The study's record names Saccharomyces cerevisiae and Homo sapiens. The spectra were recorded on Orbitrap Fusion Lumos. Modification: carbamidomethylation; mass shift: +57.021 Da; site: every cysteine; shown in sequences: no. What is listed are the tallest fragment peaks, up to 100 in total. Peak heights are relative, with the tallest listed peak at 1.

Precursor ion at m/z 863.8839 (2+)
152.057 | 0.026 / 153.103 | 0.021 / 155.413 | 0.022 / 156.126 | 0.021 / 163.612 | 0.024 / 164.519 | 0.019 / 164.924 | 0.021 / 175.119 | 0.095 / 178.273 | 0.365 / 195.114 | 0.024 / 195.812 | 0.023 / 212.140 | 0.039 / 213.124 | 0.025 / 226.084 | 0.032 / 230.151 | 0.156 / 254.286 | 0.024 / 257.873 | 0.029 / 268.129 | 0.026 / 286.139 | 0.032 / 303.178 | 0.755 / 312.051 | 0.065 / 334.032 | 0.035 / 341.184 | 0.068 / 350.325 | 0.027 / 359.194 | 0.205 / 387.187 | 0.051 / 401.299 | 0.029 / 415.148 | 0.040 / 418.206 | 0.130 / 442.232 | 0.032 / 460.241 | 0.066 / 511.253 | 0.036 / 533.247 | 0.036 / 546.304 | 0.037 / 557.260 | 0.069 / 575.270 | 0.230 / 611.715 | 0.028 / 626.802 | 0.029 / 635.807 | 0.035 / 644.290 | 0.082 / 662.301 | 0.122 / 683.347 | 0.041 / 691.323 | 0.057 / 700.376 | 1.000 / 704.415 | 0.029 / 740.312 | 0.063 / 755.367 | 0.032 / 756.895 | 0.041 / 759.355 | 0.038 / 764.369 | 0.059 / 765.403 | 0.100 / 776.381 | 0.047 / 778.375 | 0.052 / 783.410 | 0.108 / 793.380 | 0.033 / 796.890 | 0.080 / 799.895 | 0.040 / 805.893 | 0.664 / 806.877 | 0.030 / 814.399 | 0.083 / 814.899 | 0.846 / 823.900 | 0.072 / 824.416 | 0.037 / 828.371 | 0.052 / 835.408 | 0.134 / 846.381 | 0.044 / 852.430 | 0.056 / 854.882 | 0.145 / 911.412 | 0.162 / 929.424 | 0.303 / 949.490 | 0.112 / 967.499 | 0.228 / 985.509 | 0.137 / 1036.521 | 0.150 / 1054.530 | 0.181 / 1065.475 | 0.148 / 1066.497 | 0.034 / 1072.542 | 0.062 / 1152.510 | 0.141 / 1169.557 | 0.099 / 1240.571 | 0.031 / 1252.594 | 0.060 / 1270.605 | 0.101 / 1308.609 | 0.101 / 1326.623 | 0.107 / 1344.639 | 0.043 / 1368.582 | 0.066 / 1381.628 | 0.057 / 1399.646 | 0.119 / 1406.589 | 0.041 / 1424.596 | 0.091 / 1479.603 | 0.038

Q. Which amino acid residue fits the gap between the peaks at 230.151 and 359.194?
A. Difference 129.043, in line with glutamate (E) (residue mass 129.043).

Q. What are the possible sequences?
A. TKETDSPST[Phospho]PGKDQR, 98%

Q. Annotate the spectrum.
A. y1+ 175.12, b2-H2O+ 212.14, b2-NH3+ 213.12, b2+ 230.15, y2+ 303.18, b3-H2O+ 341.18, b3+ 359.19, y3+ 418.21, b4-H2O+ 442.23, b4+ 460.24, y9++ 533.25, y4+ 546.30, b5-H2O+ 557.26, b5+ 575.27, y12-H3PO4++ 635.81, b6-H2O+ 644.29, b6+ 662.30, y6-NH3+ 683.35, y6+ 700.38, y13-H2O++ 740.31, b7+ 759.36, y14-H3PO4++ 764.37, y7-H3PO4+ 783.41, prec-H3PO4++ 814.90, b8-H2O+ 828.37, b8+ 846.38, prec-H2O++ 854.88, b9-H3PO4+ 929.42, y9-H3PO4+ 967.50, y10-H3PO4+ 1054.53, y9+ 1065.48, y10+ 1152.51, y11-H3PO4+ 1169.56, y12-H3PO4+ 1270.61, b13-H3PO4+ 1326.62, y12+ 1368.58, y13-H3PO4+ 1399.65, b13-H2O+ 1406.59, b13+ 1424.60, y13-H2O+ 1479.60

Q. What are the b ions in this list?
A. b2, b3, b4, b5, b6, b7, b8 and b13.

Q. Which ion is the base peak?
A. m/z 700.376 represents y6+, namely the last 6 residues (PGKDQR), charge 1+.

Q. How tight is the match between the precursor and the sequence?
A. That is an error of -2.2 ppm, since the calculated m/z is 863.8858.